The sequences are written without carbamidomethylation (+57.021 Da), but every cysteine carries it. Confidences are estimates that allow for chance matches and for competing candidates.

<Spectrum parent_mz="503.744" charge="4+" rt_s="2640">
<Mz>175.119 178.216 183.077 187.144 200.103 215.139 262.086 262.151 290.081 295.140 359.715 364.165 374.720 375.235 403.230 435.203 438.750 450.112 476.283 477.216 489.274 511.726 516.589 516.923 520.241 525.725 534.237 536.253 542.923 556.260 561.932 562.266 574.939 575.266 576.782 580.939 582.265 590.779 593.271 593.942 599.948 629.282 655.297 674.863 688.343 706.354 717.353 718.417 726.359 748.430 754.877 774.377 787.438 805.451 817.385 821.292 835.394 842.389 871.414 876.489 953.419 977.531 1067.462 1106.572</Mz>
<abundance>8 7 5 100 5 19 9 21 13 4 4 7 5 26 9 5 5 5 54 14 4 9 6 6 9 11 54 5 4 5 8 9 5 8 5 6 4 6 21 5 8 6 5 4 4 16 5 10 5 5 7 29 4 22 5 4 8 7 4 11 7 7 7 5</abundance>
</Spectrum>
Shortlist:
#1 TLCECK(gg)ETASK(gg)TLSR 90%
Modifications: a diglycine remnant of ubiquitin on K6 and a diglycine remnant of ubiquitin on K11 | Molecular formula: C79H138N26O31S2 | Monoisotopic mass: 2010.9463 Da | Share of listed intensity explained: 50% | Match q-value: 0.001 | Organism: Homo sapiens
Peaks accounted for:
| m/z | ion |
|---|---|
| 187.144 | a2+ |
| 476.283 | y4+ |
| 375.235 | y3+ |
| 805.451 | y6+ |
| 262.151 | y2+ |
| 215.139 | b2+ |
| 290.081 | CE internal |
| 876.489 | y7+ |
| 718.417 | y5+ |
| 262.086 | CE-CO internal |
| 403.230 | y6++ |
| 599.948 | y13+++ |
| 175.119 | y1+ |
| 977.531 | y8+ |
| 754.877 | y11++ |
| 450.112 | CEC internal |
| 1106.572 | y9+ |
| 438.750 | y7++ |
| 787.438 | y6-H2O+ |
| 674.863 | y10++ |
| 359.715 | y5++ |
| 489.274 | y8++ |

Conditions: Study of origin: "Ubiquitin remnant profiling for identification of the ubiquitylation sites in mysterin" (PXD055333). The sample was prepared from Homo sapiens. Recorded for this sample: strain: HEK293T; material: cells; genotype: mysterin RZ finger mutant (H4509A) overexpression; extract: K-ε-GG ubiquitin remnant peptide enrichment. The proteins were cleaved with trypsin. Instrument: Orbitrap Fusion Lumos (fragmentation by HCD).